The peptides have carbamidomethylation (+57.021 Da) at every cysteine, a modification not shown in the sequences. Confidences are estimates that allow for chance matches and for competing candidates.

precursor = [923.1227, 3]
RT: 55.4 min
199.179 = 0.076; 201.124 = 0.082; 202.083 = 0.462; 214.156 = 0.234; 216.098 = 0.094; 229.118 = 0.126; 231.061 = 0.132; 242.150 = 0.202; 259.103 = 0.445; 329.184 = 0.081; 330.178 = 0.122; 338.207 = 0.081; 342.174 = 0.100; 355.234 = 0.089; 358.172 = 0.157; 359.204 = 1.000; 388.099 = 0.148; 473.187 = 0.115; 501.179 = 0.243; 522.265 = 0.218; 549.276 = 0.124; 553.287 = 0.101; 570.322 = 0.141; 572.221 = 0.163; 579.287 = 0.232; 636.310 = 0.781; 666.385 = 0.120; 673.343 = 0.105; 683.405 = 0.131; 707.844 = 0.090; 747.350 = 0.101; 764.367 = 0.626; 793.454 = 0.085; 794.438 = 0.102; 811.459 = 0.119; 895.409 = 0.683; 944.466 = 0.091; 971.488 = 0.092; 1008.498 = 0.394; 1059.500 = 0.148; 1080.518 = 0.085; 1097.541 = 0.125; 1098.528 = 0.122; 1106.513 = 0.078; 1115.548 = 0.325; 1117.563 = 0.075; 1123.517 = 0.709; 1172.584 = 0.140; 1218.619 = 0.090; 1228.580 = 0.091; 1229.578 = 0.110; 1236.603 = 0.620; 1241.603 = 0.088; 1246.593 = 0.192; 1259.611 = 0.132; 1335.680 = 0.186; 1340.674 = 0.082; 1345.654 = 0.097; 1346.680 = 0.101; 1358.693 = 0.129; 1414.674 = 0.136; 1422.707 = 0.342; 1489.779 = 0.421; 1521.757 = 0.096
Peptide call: QILSQLQCSGMVSVLDLMQGGYPSR 99%
Elemental formula: C117H195N33O38S3
Calculated monoisotopic mass: 2766.3503 Da
Precursor error: -1.5 ppm
Intensity explained: 70%
Organism: Homo sapiens
Precursor neutral mass: 2766.346 Da
Assigned peaks:
mz,ion
359.204,y3
522.265,y4
579.287,y5
636.310,y6
764.367,y7
895.409,y8
1008.498,y9
1123.517,y10
1236.603,y11
1335.680,y12
1422.707,y13
1521.757,y14
242.150,b2
355.234,b3
570.322,b5
683.405,b6
811.459,b7
971.488,b8
1115.548,b10
1246.593,b11
1345.654,b12
342.174,y3-NH3
747.350,y7-NH3
1106.513,y10-NH3
338.207,b3-NH3
553.287,b5-NH3
666.385,b6-NH3
793.454,b7-H2O
794.438,b7-NH3
1097.541,b10-H2O
1098.528,b10-NH3
1228.580,b11-H2O
1229.578,b11-NH3
1414.674,b13-H2O
214.156,a2
201.124,internal LS
216.098,internal SQ
229.118,internal LD
329.184,internal LSQ

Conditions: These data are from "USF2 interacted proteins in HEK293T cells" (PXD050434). organism=Homo sapiens. The sample: strain: HEK293T; material: cells; genotype: overexpression of GFP-USF2; treatment: GFP-Trap pull-down (bait GFP-USF2); extract: GFP-Trap eluate. The peptides come from proteins digested with trypsin. How were the spectra acquired? On Orbitrap Exploris 240, using HCD.